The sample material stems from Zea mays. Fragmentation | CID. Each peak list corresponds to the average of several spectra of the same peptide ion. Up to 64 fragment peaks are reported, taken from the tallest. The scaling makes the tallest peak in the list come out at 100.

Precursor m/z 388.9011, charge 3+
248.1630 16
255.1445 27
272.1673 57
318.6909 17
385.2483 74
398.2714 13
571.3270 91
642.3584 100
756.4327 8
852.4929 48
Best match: PSKPLAWLPR [very strong, 99%]
Chemical formula: C56H89N15O12 | Monoisotopic mass: 1163.6815 Da | Cleavages seen: 5 of 9 | Stretches of unproven order: P1-K3, P4-L5, P9-R10
Fragment assignments:
- y2, 272.1673
- y3, 385.2483
- y4, 571.3270
- y5, 642.3584
- y7, 852.4929
- y2-NH3, 255.1445